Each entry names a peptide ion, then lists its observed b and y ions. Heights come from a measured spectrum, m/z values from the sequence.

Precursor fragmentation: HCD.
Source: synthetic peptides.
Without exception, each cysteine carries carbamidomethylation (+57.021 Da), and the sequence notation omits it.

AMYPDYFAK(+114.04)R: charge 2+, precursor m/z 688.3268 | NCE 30
1. 175.119   40 "y1"
2. 203.085   210 "b2"
3. 366.148   40 "b3"
4. 399.716   10 "y5(2+)"
5. 417.257   30 "y2"
6. 488.294   90 "y3"
7. 505.756   729 "y7(2+)"
8. 587.288   270 "y8(2+)"
9. 635.362   170 "y4"
10. 798.426   250 "y5"
11. 913.453   240 "y6"
12. 1010.505   999 "y7"
13. 1173.569   100 "y8"

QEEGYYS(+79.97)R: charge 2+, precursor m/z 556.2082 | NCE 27
1. 175.119   509 "y1"
2. 258.108   859 "b2"
3. 342.117   619 "y2"
4. 387.151   410 "b3"
5. 505.181   669 "y3"
6. 668.244   300 "y4"
7. 725.265   999 "y5"
8. 854.308   430 "y6"

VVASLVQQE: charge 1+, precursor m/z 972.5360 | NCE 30
1. 148.060   170 "y1"
2. 199.144   230 "b2"
3. 270.181   210 "b3"
4. 276.119   370 "y2"
5. 357.213   340 "b4"
6. 404.178   240 "y3"
7. 470.297   999 "b5"
8. 503.246   110 "y4"
9. 569.366   280 "b6"
10. 697.424   100 "b7"
11. 825.483   50 "b8"

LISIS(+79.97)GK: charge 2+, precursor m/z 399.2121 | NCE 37
1. 147.113   999 "y1"
2. 204.134   809 "y2"
3. 227.175   260 "b2"
4. 371.133   80 "y3"
5. 571.249   100 "y5"

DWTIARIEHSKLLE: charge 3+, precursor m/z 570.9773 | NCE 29
1. 148.060   70 "y1"
2. 261.145   40 "y2"
3. 302.114   240 "b2"
4. 363.711   20 "y6(2+)"
5. 403.161   50 "b3"
6. 502.324   20 "y4"
7. 562.825   20 "y9(2+)"
8. 589.356   50 "y5"
9. 598.343   170 "y10(2+)"
10. 654.885   280 "y11(2+)"
11. 669.352   20 "b11(2+)"
12. 705.409   999 "y12(2+)"
13. 725.894   40 "b12(2+)"
14. 726.414   60 "y6"
15. 782.436   90 "b13(2+)"
16. 985.510   10 "b8"

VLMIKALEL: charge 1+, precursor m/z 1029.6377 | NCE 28
1. 213.160   230 "b2"
2. 344.200   719 "b3"
3. 457.284   350 "b4"
4. 573.361   430 "y5"
5. 585.379   140 "b5"
6. 656.416   999 "b6"
7. 686.445   120 "y6"
8. 769.500   769 "b7"
9. 817.485   100 "y7"
10. 898.543   669 "b8"

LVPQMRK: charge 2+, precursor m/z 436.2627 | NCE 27
1. 213.160   110 "b2"
2. 330.187   999 "y5(2+)"
3. 379.721   20 "y6(2+)"
4. 434.254   30 "y3"
5. 562.313   30 "y4"
6. 659.366   539 "y5"

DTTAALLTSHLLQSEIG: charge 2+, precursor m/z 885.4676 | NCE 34
1. 189.123   999 "y2"
2. 217.082   919 "b2"
3. 318.130   160 "b3"
4. 318.166   50 "y3"
5. 389.167   450 "b4"
6. 405.198   70 "y4"
7. 460.204   999 "b5"
8. 506.259   140 "b10(2+)"
9. 533.257   70 "y5"
10. 562.801   30 "b11(2+)"
11. 573.288   689 "b6"
12. 619.343   60 "b12(2+)"
13. 646.341   30 "y6"
14. 683.372   50 "b13(2+)"
15. 686.372   270 "b7"
16. 787.420   130 "b8"
17. 983.516   170 "y9"
18. 1011.511   390 "b10"
19. 1084.563   40 "y10"
20. 1124.595   939 "b11"
21. 1197.647   60 "y11"
22. 1237.679   929 "b12"
23. 1310.731   50 "y12"
24. 1365.737   240 "b13"
25. 1452.806   50 "y14"
26. 1581.812   40 "b15"

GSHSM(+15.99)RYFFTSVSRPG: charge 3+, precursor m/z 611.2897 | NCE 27
1. 173.092   154 "y2"
2. 282.120   231 "b3"
3. 416.225   307 "y4"
4. 418.179   231 "b7(2+)"
5. 491.714   538 "b8(2+)"
6. 515.294   307 "y5"
7. 565.248   538 "b9(2+)"
8. 602.326   999 "y6"
9. 615.772   307 "b10(2+)"
10. 658.841   77 "y11(2+)"
11. 659.288   77 "b11(2+)"
12. 703.373   769 "y7"
13. 732.359   154 "y12(2+)"
14. 775.875   922 "y13(2+)"
15. 844.404   77 "y14(2+)"
16. 850.442   384 "y8"

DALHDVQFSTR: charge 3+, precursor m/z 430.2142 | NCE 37
1. 175.119   450 "y1"
2. 187.071   150 "b2"
3. 219.111   10 "b4(2+)"
4. 276.167   260 "y2"
5. 276.624   60 "b5(2+)"
6. 363.199   999 "y3"
7. 437.214   260 "b4"
8. 495.244   60 "y8(2+)"
9. 510.267   949 "y4"
10. 552.241   779 "b5"
11. 638.326   100 "y5"
12. 651.310   200 "b6"
13. 737.394   70 "y6"
14. 779.368   40 "b7"
15. 852.421   160 "y7"

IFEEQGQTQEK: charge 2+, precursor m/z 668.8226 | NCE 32
1. 147.113   110 "y1"
2. 261.160   999 "b2"
3. 276.155   190 "y2"
4. 390.202   240 "b3"
5. 404.214   170 "y3"
6. 409.704   30 "y7(2+)"
7. 474.225   30 "y8(2+)"
8. 505.262   500 "y4"
9. 519.245   70 "b4"
10. 612.281   50 "y10(2+)"
11. 633.320   90 "y5"
12. 647.304   20 "b5"
13. 690.342   749 "y6"
14. 818.400   300 "y7"
15. 947.443   470 "y8"
16. 1076.485   739 "y9"
17. 1223.554   210 "y10"

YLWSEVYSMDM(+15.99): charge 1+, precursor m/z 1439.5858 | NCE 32
1. 166.053   290 "y1"
2. 277.155   999 "b2"
3. 281.080   889 "y2"
4. 412.121   579 "y3"
5. 463.234   789 "b3"
6. 499.153   450 "y4"
7. 550.266   500 "b4"
8. 679.309   829 "b5"
9. 778.377   509 "b6"